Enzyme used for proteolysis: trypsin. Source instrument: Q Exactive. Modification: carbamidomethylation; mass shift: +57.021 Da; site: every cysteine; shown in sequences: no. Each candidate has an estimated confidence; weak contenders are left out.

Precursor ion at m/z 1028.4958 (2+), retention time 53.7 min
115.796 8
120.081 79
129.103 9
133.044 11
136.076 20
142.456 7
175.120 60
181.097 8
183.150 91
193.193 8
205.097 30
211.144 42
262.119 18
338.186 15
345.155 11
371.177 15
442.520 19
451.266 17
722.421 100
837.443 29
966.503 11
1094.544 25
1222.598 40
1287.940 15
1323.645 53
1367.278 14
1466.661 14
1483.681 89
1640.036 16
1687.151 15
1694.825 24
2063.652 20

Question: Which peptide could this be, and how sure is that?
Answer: FGGTPICTQQEDGTLLYR (99%)

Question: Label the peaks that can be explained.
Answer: 120.081 = immonium F; 133.044 = immonium C(cam); 136.076 = immonium Y; 175.120 = y1; 183.150 = int. PI-CO; 205.097 = b2; 211.144 = int. PI; 262.119 = b3; 338.186 = y2; 345.155 = b4-H2O; 371.177 = int. PIC; 451.266 = y3; 722.421 = y6; 837.443 = y7; 966.503 = y8; 1094.544 = y9; 1222.598 = y10; 1323.645 = y11; 1466.661 = y12-NH3; 1483.681 = y12

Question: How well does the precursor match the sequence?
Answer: The expected m/z is 1028.4938, making the error +1.9 ppm.

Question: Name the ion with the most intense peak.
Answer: The peak at m/z 722.421 is y6: the last 6 residues (GTLLYR), charge 1+.

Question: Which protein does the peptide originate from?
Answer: Alpha-1,4 glucan phosphorylase (HMPREF9195_00355, A0AA87NN68, Treponema medium), residues 183 to 200.

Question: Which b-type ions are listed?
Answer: b2 and b3.